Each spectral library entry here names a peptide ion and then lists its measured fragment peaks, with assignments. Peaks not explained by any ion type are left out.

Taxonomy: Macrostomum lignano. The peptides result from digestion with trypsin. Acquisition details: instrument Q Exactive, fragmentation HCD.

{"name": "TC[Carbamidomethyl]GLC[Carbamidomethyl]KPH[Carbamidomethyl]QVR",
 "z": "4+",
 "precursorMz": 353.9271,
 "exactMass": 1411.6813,
 "peaks": [[101.071,0.216,"immonium Q"],[110.072,0.186,"immonium H"],[133.043,1.000,"immonium C(cam)"],[158.092,0.171,"y(1)-NH3"],[175.119,0.806,"y(1)"],[274.187,0.186,"y(2)"],[298.667,0.416,"y(4)^2"],[331.143,0.158,"int C[Carbamidomethyl]GL"],[347.193,0.900,"y(5)^2"],[402.246,0.380,"y(3)"],[411.241,0.205,"y(6)^2"],[491.256,0.414,"y(7)^2"],[596.326,0.227,"y(4)"],[693.378,0.958,"y(5)"]]}
How sure: 0.90

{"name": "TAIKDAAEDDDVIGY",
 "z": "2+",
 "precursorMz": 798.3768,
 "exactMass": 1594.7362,
 "peaks": [[136.076,0.613,"immonium Y"],[145.097,0.321,"a(2)"],[173.092,0.476,"b(2)"],[182.081,0.724,"y(1)"],[239.102,0.647,"y(2)"],[286.175,0.132,"b(3)"],[346.088,0.238,"int DDD"],[352.186,0.211,"y(3)"],[529.298,0.130,"b(5)"],[573.251,0.209,"b(11)^2"],[600.334,0.216,"b(6)"],[671.371,0.178,"b(7)"],[800.413,0.145,"b(8)"],[1145.494,1.000,"b(11)"],[1244.564,0.304,"b(12)"]]}
How sure: 0.99

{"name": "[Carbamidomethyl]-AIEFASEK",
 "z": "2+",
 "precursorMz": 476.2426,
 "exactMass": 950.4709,
 "peaks": [[101.071,0.639,"a(1)"],[102.055,0.080,"immonium E"],[120.081,0.224,"immonium F"],[129.102,0.435,"y(1)-H2O"],[130.086,0.106,"y(1)-NH3"],[147.113,0.184,"y(1)"],[214.155,1.000,"a(2)"],[242.150,0.096,"b(2)"],[258.145,0.081,"y(2)-H2O"],[276.155,0.076,"y(2)"],[277.118,0.062,"int EF"],[363.187,0.217,"y(3)"],[434.224,0.124,"y(4)"],[581.292,0.174,"y(5)"],[692.324,0.128,"y(6)-H2O"],[710.335,0.431,"y(6)"],[823.419,0.076,"y(7)"]]}
How sure: 0.85